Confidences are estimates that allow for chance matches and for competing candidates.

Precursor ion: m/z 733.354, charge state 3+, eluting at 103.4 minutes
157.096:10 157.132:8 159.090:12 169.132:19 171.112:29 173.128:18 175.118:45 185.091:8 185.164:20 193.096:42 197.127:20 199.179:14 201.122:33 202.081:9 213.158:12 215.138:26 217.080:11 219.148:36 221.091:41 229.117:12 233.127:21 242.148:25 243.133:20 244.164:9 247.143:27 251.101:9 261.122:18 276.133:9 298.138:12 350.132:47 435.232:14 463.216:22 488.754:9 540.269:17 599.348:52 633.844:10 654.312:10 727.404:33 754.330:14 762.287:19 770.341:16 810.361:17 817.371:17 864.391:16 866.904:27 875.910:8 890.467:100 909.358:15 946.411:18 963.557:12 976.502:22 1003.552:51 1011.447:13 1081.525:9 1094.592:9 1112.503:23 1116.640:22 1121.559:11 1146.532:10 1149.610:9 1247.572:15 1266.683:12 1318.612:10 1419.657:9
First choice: VFNSPYATATSLEYNPMHR
Probability: 0.90
Not ruled out: n/a
Calculated mass: 2197.0262 Da; Intensity explained: 19%; Order not fixed by the main ion series: V1-F2, N3-S4, P5-A7, S11-L12, P16-H18
Assignments: [(175.12, "y1"), (219.15, "a2"), (247.14, "b2"), (540.27, "y4"), (654.31, "y5"), (817.37, "y6"), (866.90, "y15-H2O++"), (875.91, "y15++"), (946.41, "y7"), (1146.53, "y9"), (1247.57, "y10"), (1318.61, "y11"), (1419.66, "y12")]
Probable co-eluting peptide: GYELLYQPEVVR, 2+, precursor 733.39. Ions: b2 221.09, b3 350.13, b4 463.22, y5 599.35, y6 727.40, y7 890.47, y8 1003.55, y9 1116.64

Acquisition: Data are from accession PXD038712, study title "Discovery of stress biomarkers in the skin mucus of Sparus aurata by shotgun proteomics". The sample comes from Sparus aurata. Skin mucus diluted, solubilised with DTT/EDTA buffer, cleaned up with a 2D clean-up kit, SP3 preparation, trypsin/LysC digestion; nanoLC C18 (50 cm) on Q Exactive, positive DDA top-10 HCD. Recorded for this sample: material: skin mucus; treatment: hypoxia. Peptides were generated by digestion with trypsin. Instrument | Q Exactive.